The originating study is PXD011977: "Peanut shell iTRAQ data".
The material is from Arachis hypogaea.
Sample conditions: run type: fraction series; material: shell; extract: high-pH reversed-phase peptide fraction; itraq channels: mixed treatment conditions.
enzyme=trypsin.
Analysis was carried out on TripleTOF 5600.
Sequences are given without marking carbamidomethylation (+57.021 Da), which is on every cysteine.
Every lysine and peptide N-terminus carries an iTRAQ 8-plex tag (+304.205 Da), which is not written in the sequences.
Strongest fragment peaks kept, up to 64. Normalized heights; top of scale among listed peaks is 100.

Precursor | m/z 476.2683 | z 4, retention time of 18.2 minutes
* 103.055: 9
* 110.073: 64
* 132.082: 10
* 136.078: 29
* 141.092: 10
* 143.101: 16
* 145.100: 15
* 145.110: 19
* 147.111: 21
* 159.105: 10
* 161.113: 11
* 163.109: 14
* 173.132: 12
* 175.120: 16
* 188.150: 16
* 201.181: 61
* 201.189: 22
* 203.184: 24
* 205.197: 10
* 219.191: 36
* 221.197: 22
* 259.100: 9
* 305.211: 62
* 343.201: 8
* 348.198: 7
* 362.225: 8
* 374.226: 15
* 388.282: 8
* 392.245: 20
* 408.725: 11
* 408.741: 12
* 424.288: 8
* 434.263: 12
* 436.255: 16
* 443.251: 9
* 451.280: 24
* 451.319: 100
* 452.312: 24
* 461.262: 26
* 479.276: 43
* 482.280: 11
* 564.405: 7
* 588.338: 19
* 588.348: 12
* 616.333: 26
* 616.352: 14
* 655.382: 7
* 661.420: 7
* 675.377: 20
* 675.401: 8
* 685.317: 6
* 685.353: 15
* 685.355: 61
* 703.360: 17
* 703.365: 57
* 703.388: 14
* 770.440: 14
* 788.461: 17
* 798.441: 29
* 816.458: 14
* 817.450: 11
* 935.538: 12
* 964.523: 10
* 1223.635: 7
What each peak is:
451.319  y1+ +K
564.405  y2+ +L
392.245  b1+ +S
479.276  b2+ +S
616.333  b3+ +H
703.365  b4+ +S
816.458  b5+ +I
408.725  b5++
661.420  y3-NH3+
703.388  y9-H2O++
461.262  b2-H2O+
685.355  b4-H2O+
798.441  b5-H2O+
451.280  a2+
588.338  a3+
675.377  a4+
788.461  a5+
110.073  H immonium
305.211  intact tag
Best match: SSHSIFFNNLK (good, 90%)
Calculated monoisotopic mass: 1901.0621 Da | Error: -9.4 ppm | Explained intensity: 48% | Bonds covered: 7 of 10 | Taxon: Arachis hypogaea | Neutral mass: 1901.044 Da